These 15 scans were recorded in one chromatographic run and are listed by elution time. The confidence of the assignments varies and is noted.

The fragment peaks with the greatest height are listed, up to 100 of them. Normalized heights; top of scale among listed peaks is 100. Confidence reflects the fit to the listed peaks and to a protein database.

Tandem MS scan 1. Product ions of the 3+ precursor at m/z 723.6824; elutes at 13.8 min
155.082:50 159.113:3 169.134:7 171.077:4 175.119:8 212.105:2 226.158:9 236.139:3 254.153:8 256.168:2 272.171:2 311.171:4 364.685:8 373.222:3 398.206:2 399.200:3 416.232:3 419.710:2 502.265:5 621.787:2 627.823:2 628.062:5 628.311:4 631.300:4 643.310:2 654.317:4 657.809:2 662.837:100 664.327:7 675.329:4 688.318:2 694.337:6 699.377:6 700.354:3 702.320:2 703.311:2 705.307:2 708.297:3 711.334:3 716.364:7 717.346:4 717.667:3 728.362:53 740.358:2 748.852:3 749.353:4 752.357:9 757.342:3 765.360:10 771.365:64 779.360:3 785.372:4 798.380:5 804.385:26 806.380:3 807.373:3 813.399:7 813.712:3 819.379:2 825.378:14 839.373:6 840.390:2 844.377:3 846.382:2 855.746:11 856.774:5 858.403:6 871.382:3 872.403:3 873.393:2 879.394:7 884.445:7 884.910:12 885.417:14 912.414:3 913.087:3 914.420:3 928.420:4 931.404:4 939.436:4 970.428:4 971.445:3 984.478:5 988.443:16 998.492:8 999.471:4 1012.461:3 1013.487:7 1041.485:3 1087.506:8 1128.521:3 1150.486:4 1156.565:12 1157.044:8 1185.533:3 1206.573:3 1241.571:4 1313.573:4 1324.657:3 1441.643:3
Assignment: VSQGSK[Methyl]DPAEGDGAQPEETPR (0.45) or VSQGSKD[Methyl]PAEGDGAQPEETPR (0.15)
Same sequence; the site is what is uncertain.
What each peak is (top candidate):
ion	m/z
y1	175.119
y2	272.171
y3	373.222
y4	502.265
y5	631.300
y6	728.362
y6++	364.685
y9	984.478
b7	716.364
b8	813.399
b9	884.445
b10	1013.487
b12	1185.533
b13++	621.787
b14	1313.573
b15	1441.643
y6-NH3	711.334
y7-NH3	839.373
y7-H2O++	419.710
b8-H2O++	398.206
b17-H2O++	825.378
a2	159.113
parent-H2O+++	717.667

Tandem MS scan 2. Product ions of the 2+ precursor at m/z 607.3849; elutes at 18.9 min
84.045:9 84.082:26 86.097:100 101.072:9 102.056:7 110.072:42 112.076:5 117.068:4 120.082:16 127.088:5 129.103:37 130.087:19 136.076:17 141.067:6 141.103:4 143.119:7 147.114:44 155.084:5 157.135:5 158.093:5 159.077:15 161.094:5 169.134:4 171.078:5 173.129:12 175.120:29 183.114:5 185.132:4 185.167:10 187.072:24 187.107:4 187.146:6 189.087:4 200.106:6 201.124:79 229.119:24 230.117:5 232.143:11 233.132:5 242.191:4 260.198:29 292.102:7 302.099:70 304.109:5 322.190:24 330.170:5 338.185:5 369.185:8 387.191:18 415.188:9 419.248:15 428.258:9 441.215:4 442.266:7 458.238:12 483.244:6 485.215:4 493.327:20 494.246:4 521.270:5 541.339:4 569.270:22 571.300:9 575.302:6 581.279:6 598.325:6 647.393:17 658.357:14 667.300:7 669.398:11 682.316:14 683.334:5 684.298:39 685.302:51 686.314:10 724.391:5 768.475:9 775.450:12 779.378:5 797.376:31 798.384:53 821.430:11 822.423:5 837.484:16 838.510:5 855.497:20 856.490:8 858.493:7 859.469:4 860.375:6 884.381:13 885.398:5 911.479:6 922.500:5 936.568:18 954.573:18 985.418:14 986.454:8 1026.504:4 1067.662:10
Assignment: VEGK[Dimethyl]VQVSVLK (0.85)
Modifications: dimethylation on K4
What each peak is:
ion	m/z
y1	147.114
y2	260.198
y9++	493.327
b2	229.119
b4	442.266
b5	541.339
b6	669.398
b7	768.475
b8	855.497
b8++	428.258
b9	954.573
b10	1067.662
y1-H2O	129.103
y1-NH3	130.087
b8-H2O	837.484
b8-H2O++	419.248
b9-H2O	936.568
a2	201.124
immonium E-H2O	84.045
immonium K-NH3	84.082
immonium L/I	86.097
immonium Q	101.072
immonium E	102.056

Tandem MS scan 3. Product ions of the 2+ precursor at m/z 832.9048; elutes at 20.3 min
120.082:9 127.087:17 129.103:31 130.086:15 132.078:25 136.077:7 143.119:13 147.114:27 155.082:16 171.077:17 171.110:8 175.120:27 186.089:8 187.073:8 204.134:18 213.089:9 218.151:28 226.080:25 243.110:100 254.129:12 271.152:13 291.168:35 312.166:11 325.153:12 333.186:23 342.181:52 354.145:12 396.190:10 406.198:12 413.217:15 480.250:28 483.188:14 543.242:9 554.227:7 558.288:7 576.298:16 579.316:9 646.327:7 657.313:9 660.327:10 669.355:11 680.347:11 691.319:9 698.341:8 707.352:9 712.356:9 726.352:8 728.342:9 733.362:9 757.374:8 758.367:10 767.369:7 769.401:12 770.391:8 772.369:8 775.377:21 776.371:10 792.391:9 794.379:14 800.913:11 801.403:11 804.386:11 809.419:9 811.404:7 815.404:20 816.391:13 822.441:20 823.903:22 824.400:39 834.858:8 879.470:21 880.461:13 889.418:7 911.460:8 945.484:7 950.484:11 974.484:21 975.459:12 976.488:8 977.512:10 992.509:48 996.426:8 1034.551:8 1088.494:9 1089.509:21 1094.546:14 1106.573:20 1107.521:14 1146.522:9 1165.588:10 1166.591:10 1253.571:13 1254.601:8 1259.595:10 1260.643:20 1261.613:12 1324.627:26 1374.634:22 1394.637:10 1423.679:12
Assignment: NRPTSISW[Dioxidation]DGLDSGK (0.85)
Modifications: dioxidation on W8
What each peak is:
ion	m/z
y1	147.114
y2	204.134
y3	291.168
y4	406.198
y6	576.298
y7	691.319
y9	996.426
y13	1394.637
b2	271.152
b6	669.355
b8	974.484
b9	1089.509
b10	1146.522
b11	1259.595
b12	1374.634
y1-H2O	129.103
y1-NH3	130.086
y6-H2O	558.288
y14-NH3++	767.369
b2-NH3	254.129
parent-H2O++	823.903
parent-NH3++	824.400

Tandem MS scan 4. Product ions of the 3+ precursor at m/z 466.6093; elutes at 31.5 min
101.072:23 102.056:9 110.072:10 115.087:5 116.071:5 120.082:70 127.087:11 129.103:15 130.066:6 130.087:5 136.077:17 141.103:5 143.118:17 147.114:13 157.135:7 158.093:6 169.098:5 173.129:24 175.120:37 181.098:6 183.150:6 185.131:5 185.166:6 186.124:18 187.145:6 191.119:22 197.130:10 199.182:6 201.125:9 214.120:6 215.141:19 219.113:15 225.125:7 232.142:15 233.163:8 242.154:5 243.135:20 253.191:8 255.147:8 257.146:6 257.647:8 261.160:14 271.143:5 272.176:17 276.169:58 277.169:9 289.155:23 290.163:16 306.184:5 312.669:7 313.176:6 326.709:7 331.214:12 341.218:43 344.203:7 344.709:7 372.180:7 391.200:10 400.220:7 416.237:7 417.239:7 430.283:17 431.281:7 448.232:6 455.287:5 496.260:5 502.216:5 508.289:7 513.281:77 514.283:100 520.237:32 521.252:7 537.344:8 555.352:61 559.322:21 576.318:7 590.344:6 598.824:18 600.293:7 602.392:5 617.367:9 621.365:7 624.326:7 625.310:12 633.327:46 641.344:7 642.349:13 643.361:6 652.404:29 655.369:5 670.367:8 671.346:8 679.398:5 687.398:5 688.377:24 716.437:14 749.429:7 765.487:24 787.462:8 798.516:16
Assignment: IK[Dimethyl]IGDPLLEDTR (0.85)
Modifications: dimethylation on K2
What each peak is:
ion	m/z
y1	175.120
y2	276.169
y3	391.200
y4	520.237
y5	633.327
b5	555.352
b6	652.404
b6++	326.709
b7	765.487
y1-NH3	158.093
b2-NH3	253.191
b3-H2O++	183.150
b5-H2O	537.344
b8-NH3++	431.281
immonium E	102.056

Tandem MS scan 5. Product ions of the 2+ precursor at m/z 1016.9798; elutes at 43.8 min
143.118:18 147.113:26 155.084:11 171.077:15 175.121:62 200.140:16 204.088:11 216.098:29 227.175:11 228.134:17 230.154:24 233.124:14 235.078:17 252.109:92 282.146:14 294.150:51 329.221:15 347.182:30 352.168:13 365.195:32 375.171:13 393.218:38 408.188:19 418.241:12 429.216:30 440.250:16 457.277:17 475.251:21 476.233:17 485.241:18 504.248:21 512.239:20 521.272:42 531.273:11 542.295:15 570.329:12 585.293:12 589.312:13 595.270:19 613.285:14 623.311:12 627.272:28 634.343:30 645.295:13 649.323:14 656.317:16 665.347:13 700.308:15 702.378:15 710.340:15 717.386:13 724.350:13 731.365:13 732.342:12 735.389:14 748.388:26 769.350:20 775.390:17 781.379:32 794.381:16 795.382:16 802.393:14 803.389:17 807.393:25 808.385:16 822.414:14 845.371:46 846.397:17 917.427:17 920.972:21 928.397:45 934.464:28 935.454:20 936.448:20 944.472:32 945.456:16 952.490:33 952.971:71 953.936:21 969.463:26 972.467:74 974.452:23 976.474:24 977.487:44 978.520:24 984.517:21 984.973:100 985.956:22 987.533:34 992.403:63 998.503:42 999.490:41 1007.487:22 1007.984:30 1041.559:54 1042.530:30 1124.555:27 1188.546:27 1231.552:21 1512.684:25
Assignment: HNIM[Dioxidation]DFAMPYFIQVM[Oxidation]K (0.60) or HNIMDFAM[Dioxidation]PYFIQVM[Oxidation]K (0.30)
Same sequence; the site is what is uncertain.
What each peak is (top candidate):
ion	m/z
y1	147.113
y2	294.150
y3	393.218
y4	521.272
y8	1041.559
b2	252.109
b3	365.195
b8	992.403
b11++	700.308
b12	1512.684
y3-CH4SO	329.221
y4-CH4SO	457.277
y4-NH3	504.248
b2-NH3	235.078
b3-H2O	347.182
parent-CH4SO++	984.973
parent-H2O++	1007.984
internal QVM[Oxidation]	375.171

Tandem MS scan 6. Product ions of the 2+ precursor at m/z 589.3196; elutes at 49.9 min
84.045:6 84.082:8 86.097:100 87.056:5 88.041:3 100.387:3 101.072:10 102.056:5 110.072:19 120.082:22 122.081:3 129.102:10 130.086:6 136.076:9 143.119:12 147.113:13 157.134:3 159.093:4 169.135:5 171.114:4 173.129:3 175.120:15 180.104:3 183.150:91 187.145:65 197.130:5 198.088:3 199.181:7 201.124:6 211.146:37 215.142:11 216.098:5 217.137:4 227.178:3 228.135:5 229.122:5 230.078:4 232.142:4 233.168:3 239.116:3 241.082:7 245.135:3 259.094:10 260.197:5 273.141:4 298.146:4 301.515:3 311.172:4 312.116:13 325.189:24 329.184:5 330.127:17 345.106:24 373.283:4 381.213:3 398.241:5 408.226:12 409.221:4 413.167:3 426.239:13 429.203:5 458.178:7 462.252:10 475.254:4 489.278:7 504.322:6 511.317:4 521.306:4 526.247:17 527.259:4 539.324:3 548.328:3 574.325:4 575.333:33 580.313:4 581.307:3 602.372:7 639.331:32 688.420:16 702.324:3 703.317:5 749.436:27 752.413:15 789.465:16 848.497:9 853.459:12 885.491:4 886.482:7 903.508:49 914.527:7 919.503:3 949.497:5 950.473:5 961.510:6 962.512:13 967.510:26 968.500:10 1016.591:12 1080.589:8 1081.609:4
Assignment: [Formyl]-ETAVFINISR (0.55)
What each peak is:
ion	m/z
y1	175.120
y4	489.278
y5	602.372
y6	749.436
y7	848.497
b2	259.094
b3	330.127
b4	429.203
b2-H2O	241.082
b3-H2O	312.116
parent-H2O++	580.313
immonium E-H2O	84.045
immonium L/I	86.097
immonium N	87.056
immonium E	102.056
immonium F	120.082

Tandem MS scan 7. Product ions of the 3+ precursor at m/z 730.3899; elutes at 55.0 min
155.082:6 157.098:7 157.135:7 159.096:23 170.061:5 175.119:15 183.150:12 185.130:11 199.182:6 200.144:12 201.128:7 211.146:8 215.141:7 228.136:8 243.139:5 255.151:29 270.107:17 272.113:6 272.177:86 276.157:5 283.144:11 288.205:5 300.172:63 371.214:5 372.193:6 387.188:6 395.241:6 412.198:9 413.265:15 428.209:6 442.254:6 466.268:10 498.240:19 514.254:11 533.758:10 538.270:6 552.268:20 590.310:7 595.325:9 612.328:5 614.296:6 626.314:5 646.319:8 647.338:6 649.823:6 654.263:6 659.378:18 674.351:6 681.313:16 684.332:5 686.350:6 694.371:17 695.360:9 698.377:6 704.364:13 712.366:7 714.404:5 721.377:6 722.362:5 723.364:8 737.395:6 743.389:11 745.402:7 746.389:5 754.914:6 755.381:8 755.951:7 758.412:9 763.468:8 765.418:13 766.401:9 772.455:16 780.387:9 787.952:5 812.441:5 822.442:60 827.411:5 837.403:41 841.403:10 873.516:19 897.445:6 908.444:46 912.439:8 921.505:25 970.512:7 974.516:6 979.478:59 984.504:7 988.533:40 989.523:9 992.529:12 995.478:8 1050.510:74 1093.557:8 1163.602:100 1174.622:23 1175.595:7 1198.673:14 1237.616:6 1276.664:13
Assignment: LAPITSDPTEATAVGAVEASFK[Methyl] (0.30) or LAPITSDPTEATAVGAVE[Methyl]ASFK (0.05)
Same sequence; the site is what is uncertain.
What each peak is (top candidate):
ion	m/z
y4	466.268
y6	694.371
y7	765.418
y8	822.442
y9	921.505
y10	992.529
y13++	647.338
y15++	746.389
b2	185.130
b7	698.377
y10-H2O	974.516
y13-NH3	1276.664
y15-H2O++	737.395
a2	157.135

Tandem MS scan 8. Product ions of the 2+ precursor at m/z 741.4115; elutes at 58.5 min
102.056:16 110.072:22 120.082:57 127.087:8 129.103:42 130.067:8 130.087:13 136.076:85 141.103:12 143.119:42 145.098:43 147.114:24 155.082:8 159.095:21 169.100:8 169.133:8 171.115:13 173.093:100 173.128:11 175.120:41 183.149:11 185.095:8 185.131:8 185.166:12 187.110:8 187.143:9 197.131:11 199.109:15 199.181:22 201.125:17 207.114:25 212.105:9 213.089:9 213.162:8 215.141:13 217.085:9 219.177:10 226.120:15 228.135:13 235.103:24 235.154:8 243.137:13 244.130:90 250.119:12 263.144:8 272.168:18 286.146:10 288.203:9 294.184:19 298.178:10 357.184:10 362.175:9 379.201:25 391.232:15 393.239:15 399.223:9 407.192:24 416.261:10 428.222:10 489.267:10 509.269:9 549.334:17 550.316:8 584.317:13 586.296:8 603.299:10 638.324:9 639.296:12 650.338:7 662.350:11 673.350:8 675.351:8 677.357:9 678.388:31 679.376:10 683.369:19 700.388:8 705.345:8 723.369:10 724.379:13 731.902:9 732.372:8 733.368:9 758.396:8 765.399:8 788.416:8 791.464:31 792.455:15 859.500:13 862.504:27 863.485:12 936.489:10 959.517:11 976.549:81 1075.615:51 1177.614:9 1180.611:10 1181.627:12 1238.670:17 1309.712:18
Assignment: TAAYVNAIEK[Formyl]VFK (0.90)
Modifications: formylation on K10
What each peak is:
ion	m/z
y1	147.114
y2	294.184
y4	549.334
y5	678.388
y6	791.464
y7	862.504
y8	976.549
y9	1075.615
y10	1238.670
y11	1309.712
b2	173.093
b3	244.130
b4	407.192
y1-H2O	129.103
y1-NH3	130.087
y8-NH3	959.517
b2-H2O	155.082
b3-H2O	226.120
b11-NH3++	586.296
a2	145.098
internal AI	185.131
internal IE-CO	215.141
internal IE	243.137
internal IEK[Formyl]	399.223
immonium E	102.056
immonium F	120.082
immonium Y	136.076

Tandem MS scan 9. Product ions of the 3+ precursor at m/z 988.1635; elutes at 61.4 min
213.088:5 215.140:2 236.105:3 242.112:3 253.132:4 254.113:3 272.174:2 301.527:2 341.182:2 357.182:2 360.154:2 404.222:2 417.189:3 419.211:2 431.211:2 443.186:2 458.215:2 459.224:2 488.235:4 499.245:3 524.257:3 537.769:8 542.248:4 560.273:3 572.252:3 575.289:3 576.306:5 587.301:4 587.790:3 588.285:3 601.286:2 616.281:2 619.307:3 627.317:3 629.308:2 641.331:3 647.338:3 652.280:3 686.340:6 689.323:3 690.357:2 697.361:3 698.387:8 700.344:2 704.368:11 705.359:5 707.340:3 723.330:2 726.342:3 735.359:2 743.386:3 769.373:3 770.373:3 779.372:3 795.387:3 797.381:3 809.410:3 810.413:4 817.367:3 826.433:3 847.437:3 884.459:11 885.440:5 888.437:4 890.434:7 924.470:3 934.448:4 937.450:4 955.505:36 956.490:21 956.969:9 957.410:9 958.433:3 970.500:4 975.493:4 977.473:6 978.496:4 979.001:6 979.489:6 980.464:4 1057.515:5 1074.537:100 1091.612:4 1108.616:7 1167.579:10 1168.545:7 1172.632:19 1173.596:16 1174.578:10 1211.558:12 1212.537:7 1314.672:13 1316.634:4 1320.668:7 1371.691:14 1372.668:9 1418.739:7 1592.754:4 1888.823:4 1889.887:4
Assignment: K[Methyl]LQQADWAPDFGPSSFVPSWGATATGAR (0.65) or KLQQAD[Methyl]WAPDFGPSSFVPSWGATATGAR (0.20)
Same sequence; the site is what is uncertain.
What each peak is (top candidate):
ion	m/z
y4	404.222
y6	576.306
y7	647.338
y8	704.368
y9	890.434
y10	977.473
y11	1074.537
y11++	537.769
y12	1173.596
y12++	587.301
y13	1320.668
b6	698.387
b7	884.459
b8	955.505
b10	1167.579
b11	1314.672
b12	1371.691
b12++	686.340
y11-NH3	1057.515
b6-NH3++	341.182
b10-H2O++	575.289
b13-NH3++	726.342
b14-H2O++	769.373
internal PD	213.088
internal GPS	242.112
internal PDF	360.154
internal QQAD	443.186

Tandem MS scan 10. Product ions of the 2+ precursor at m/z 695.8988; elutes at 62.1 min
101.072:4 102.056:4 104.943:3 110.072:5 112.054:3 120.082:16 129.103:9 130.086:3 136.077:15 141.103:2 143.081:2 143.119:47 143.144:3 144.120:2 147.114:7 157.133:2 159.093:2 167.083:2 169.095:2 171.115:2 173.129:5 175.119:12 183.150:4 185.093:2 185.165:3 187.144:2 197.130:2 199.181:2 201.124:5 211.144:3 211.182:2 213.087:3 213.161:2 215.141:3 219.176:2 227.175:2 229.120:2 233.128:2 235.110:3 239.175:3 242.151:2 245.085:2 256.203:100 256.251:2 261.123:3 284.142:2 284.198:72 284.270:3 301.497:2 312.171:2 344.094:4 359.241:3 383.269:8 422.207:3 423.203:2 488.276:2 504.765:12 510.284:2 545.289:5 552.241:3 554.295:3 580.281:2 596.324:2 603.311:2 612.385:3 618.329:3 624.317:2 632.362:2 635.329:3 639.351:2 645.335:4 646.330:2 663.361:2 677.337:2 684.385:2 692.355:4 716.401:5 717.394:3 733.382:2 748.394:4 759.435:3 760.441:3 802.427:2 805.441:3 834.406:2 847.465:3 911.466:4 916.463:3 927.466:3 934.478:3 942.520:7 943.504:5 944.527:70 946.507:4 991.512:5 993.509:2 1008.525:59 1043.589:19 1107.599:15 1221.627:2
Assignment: [Carbamidomethyl]-LLVPYLM[Oxidation]EAIR (0.60)
What each peak is:
ion	m/z
y1	175.119
y3	359.241
y4	488.276
y5	635.329
y6	748.394
y7	911.466
y8	1008.525
y8++	504.765
y9	1107.599
y9++	554.295
b1	171.115
b2	284.198
b3	383.269
y8-CH4SO	944.527
y9-CH4SO	1043.589
y9-H2O++	545.289
a1	143.119
a2	256.203
internal LV-CO	185.165
internal VP	197.130
internal LV	213.161
internal PY-CO	233.128
internal PY	261.123
immonium E	102.056
immonium Y	136.077
a1 M+1	144.120

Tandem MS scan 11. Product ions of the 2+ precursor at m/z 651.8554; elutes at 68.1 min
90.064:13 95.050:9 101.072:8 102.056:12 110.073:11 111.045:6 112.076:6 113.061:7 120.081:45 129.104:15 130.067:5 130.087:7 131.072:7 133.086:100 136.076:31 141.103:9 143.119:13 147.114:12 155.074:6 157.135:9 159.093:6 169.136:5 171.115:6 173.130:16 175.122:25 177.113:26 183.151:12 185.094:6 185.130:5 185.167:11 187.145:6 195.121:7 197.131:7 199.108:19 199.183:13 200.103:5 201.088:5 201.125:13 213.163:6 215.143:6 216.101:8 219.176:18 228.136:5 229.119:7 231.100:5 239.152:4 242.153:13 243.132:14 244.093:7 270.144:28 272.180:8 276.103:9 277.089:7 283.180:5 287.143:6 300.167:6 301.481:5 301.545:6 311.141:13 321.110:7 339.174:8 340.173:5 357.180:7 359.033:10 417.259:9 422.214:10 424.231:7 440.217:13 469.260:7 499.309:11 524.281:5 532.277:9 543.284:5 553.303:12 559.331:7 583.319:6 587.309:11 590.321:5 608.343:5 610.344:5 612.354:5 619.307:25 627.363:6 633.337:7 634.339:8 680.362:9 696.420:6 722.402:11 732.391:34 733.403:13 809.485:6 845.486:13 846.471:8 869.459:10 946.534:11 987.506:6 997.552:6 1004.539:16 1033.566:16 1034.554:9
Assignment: [Formyl]-IGASTLLSDIER (0.85)
Modifications: formylation on the N-terminus
What each peak is:
ion	m/z
y1	175.122
y4	532.277
y5	619.307
y6	732.391
y7	845.486
y8	946.534
y9	1033.566
b2	199.108
b3	270.144
b4	357.180
b4-H2O	339.174
b5-H2O	440.217
b6-H2O	553.303
a2	171.115
a3	242.153
internal GAS	216.101
immonium E	102.056

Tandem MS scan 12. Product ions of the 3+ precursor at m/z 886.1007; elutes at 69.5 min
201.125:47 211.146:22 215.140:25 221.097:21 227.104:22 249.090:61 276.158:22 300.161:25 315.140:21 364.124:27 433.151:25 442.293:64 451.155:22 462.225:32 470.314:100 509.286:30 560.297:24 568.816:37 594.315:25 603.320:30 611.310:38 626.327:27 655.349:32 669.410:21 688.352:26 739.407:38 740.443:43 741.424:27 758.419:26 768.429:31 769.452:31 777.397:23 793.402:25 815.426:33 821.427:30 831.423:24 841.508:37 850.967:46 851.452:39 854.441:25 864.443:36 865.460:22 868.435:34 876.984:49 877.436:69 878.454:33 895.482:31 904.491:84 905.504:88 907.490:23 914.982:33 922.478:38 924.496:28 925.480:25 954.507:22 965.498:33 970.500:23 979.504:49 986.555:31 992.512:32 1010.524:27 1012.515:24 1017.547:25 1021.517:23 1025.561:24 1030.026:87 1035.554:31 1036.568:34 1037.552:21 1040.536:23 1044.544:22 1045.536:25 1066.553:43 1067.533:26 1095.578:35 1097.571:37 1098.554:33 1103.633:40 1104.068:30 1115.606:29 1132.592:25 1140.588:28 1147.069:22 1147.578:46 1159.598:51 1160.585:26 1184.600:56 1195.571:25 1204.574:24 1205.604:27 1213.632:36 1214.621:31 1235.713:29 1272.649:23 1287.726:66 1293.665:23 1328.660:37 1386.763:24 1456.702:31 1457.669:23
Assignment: M[Oxidation]TDSFTEQADQVTAEVGK[Methyl]LLGEEK (0.60) or M[Oxidation]TDSFTEQADQVTAE[Methyl]VGKLLGEEK (0.20)
Same sequence; the site is what is uncertain.
What each peak is (top candidate):
ion	m/z
y2	276.158
y4	462.225
y12	1287.726
y13	1386.763
y15++	815.426
y16++	850.967
y17++	914.982
y18++	979.504
y19++	1030.026
y21++	1147.069
y22++	1204.574
b2	249.090
b3	364.124
b4	451.155
y18-H2O++	970.500
y19-NH3++	1021.517
y22-H2O++	1195.571
a2	221.097
y21++ M+1	1147.578

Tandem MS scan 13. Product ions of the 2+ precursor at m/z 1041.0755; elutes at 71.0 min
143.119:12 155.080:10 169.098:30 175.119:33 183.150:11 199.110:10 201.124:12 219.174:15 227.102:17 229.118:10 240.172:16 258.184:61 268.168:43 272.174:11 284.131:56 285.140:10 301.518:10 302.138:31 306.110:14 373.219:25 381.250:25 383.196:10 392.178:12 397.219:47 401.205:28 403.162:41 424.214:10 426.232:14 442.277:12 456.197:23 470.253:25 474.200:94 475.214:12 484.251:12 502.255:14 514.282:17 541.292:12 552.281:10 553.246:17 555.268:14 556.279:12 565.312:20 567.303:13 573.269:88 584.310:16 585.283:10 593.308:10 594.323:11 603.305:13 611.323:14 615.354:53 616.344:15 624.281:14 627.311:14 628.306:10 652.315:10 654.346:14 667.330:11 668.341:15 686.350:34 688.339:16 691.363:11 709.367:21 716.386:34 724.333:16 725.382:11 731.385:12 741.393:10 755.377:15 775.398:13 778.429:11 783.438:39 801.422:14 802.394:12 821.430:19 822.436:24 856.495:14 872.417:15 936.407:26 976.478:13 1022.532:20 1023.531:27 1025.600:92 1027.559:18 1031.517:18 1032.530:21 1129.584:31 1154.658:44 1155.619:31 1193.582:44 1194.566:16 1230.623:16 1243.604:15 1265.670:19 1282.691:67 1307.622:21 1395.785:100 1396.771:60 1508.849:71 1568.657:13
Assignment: [Formyl]-NYPAVIIQEPLVLTEPTR (0.90)
Modifications: formylation on the N-terminus
What each peak is:
ion	m/z
y1	175.119
y3	373.219
y4	502.255
y5	603.305
y6	716.386
y9	1025.600
y10	1154.658
y11	1282.691
y12	1395.785
y13	1508.849
b2	306.110
b3	403.162
b4	474.200
b5	573.269
b6	686.350
y4-H2O	484.251
y11-NH3	1265.670
b4-H2O	456.197
b6-H2O	668.341
internal PAV	268.168
internal PAVI	381.250

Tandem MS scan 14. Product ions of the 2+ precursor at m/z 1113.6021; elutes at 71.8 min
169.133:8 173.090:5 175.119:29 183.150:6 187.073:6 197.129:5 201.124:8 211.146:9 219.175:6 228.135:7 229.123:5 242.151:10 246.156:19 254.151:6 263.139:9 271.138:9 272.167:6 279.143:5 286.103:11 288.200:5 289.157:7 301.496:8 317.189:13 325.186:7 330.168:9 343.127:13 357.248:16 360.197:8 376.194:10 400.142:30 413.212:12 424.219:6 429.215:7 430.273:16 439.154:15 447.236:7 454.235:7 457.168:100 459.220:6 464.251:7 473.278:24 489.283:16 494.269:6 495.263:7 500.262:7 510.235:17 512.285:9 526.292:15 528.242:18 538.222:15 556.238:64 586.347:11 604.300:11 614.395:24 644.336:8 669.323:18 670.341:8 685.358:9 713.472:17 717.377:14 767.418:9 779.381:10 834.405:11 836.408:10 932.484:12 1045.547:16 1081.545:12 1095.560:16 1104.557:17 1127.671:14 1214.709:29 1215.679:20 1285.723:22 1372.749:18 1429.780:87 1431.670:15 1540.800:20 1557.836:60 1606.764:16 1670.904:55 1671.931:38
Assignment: [Formyl]-AGEGGGVIQGSASEATLVALLAAR (0.90)
Modifications: formylation on the N-terminus
What each peak is:
ion	m/z
y1	175.119
y2	246.156
y3	317.189
y4	430.273
y6	614.395
y7	713.472
y11	1127.671
y12	1214.709
y13	1285.723
y15	1429.780
y16	1557.836
b3	286.103
b4	343.127
b5	400.142
b6	457.168
b7	556.238
b8	669.323
b6-H2O	439.154
b7-H2O	538.222
b9-H2O	779.381
a7	528.242
internal GE	187.073
internal IQ	242.151
internal GGGV	271.138

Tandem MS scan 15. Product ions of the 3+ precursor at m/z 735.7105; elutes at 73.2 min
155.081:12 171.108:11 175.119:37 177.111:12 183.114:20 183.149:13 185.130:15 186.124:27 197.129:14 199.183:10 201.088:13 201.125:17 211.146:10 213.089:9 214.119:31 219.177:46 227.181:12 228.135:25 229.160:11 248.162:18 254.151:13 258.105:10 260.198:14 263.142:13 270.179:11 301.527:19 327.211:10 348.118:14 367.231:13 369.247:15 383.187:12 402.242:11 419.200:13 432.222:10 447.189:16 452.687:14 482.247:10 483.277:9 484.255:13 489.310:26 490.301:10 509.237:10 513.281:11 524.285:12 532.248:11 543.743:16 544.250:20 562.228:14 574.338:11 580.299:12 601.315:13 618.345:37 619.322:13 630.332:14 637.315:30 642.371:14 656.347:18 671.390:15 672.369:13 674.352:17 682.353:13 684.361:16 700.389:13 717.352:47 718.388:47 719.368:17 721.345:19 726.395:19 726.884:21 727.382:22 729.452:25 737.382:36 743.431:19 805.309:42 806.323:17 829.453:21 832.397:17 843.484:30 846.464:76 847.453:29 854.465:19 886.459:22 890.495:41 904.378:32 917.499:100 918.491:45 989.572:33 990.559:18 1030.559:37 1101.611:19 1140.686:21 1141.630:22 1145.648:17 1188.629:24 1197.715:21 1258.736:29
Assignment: not identified

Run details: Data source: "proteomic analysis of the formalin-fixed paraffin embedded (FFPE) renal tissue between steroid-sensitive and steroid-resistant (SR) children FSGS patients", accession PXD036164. The sample comes from Homo sapiens. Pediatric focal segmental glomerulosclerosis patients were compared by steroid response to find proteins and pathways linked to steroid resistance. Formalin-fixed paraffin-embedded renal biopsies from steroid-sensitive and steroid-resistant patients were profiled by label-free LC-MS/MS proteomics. Experimental condition: material: kidney biopsy, formalin-fixed paraffin-embedded; clinical group: focal segmental glomerulosclerosis (children). For digestion, trypsin was used. Spectra were recorded on Q Exactive HF using HCD fragmentation.